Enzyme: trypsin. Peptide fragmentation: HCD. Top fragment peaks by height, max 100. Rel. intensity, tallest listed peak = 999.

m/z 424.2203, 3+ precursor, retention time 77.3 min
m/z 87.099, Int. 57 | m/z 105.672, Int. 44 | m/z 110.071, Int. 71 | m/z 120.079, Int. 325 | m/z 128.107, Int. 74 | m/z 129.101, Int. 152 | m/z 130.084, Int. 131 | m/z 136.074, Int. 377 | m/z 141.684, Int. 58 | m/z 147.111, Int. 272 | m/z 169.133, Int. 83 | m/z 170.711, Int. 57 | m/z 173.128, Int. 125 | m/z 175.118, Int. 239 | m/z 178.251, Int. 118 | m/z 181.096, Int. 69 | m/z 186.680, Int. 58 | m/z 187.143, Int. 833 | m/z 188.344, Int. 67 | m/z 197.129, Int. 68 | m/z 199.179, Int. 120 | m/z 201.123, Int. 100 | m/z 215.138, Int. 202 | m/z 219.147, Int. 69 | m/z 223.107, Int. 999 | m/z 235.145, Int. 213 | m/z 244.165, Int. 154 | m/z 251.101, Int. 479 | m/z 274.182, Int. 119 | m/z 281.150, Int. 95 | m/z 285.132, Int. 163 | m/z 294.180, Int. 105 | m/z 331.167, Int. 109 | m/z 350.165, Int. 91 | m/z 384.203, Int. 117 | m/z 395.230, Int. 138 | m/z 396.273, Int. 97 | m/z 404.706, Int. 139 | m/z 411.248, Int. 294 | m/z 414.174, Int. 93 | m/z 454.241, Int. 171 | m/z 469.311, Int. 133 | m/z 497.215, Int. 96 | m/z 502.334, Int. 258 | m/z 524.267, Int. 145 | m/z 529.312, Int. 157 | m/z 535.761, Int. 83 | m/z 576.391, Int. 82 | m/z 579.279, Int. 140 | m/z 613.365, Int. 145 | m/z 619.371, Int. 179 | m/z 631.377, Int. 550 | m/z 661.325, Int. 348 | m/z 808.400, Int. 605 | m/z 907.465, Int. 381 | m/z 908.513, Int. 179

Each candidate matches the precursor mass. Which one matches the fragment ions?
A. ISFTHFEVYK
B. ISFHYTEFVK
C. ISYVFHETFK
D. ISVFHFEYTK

The answer is C, ISYVFHETFK. How many b and y ions does each candidate match? 4 for A, 5 for B, 13 for C and 4 for D.

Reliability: almost certain, 99%
Fragment ions: 110.07 = imm(H), 120.08 = imm(F), 129.10 = y1-H2O, 130.08 = y1-NH3, 136.07 = imm(Y), 147.11 = y1, 173.13 = a2, 201.12 = b2, 294.18 = y2, 331.17 = y5^2+, 384.20 = VFH internal, 395.23 = y3, 404.71 = y6^2+, 414.17 = FHE internal, 454.24 = y7^2+, 524.27 = y4, 535.76 = y8^2+, 579.28 = y9^2+, 661.33 = y5, 808.40 = y6, 907.47 = y7